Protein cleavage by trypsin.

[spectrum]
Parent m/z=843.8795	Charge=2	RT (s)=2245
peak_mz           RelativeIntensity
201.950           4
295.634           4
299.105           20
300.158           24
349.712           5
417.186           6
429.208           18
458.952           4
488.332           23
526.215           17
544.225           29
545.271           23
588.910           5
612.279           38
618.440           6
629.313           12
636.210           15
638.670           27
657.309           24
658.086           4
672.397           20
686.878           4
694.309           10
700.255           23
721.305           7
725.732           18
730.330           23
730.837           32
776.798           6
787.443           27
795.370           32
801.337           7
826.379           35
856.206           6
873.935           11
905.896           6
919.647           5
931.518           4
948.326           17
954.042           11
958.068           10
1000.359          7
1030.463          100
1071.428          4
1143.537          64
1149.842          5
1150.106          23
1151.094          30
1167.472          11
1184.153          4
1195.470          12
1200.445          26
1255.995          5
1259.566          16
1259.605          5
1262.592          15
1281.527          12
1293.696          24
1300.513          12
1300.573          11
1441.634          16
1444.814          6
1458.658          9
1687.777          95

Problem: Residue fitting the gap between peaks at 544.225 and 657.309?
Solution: Delta = 113.084; match: leucine or isoleucine (L/I) (residue mass 113.084).

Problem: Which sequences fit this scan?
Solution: DLAEDLY[Phospho]DGQVLQK
Estimated probability: 99%

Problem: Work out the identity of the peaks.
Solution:
672.397	y6
787.443	y7
1030.463	y8
1143.537	y9
694.309	y11^2
1458.658	y12
300.158	b3
544.225	b5
657.309	b6
1200.445	b10
1441.634	y12-17
721.305	y12-17^2
526.215	b5-18
1281.527	b11-18
629.313	a6

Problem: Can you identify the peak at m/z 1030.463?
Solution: m/z 1030.463 is identified as y8, representing the last 8 residues (YDGQVLQK), charge 1+.

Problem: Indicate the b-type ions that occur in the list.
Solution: b3, b5, b6 and b10.